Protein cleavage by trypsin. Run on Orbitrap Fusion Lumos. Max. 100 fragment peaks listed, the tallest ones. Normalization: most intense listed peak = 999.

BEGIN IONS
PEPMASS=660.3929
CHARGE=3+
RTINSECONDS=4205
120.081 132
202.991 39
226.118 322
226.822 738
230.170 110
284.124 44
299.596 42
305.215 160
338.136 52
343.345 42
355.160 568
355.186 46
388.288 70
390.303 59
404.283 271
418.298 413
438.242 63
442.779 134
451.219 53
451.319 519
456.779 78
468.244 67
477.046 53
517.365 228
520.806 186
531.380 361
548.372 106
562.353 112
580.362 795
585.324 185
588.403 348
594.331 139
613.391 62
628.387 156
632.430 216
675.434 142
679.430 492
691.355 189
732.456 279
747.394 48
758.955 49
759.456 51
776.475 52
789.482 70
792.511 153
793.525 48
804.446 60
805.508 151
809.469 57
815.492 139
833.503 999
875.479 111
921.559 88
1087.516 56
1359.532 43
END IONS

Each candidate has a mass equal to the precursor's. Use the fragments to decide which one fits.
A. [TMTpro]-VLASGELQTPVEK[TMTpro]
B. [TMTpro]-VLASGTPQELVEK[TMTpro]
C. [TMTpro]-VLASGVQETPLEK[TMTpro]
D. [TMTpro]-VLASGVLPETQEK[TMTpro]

[TMTpro]-VLASGTPQELVEK[TMTpro] (B). Matches (b and y ions) = 9 for A, 11 for B, 7 for C and 8 for D.

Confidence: near certain, 99%
Assignments:
y1: 451.319
y2: 580.362
y3: 679.430
y4: 792.511
y5: 921.559
b1: 404.283
b2: 517.365
b3: 588.403
b4: 675.434
b5: 732.456
b6: 833.503
y2-H2O: 562.353
b6-H2O: 815.492
a6: 805.508
int(PQ): 226.118
int(PQE): 355.160
int(PQEL): 468.244
whole tag: 305.215